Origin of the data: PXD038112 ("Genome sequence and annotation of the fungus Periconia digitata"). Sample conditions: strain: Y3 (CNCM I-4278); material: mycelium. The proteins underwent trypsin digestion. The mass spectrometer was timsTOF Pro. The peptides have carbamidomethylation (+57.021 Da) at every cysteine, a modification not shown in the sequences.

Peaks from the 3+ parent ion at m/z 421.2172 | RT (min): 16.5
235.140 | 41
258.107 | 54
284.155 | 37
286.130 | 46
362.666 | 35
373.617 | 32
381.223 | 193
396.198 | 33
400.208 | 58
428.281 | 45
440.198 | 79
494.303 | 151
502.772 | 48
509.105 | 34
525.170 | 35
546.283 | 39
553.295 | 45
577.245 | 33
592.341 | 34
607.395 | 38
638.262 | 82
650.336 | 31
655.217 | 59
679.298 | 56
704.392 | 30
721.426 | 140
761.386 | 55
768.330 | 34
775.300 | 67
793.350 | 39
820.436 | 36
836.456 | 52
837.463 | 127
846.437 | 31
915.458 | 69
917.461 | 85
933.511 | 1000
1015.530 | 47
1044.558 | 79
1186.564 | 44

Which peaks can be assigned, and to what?
381.223 [y3]; 494.303 [y4]; 607.395 [y5]; 721.426 [y6]; 836.456 [y7]; 933.511 [y8]; 502.772 [y9 2+]; 258.107 [b3]; 704.392 [y6-NH3]; 1044.558 [y10-NH3]; 553.295 [PDNLI internal]

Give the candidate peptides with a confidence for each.
AEGAPDNLIPHK (99%)

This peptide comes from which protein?
Glucose-6-phosphate isomerase (PDIGIT_LOCUS10794, A0A9W4UKJ0), residues 451 to 462.

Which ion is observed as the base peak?
The identity of the m/z 933.511 peak is y8: the last 8 residues (PDNLIPHK), charge 1+.

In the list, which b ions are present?
b3.

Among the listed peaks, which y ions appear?
y3, y4, y5, y6, y7, y8 and y9.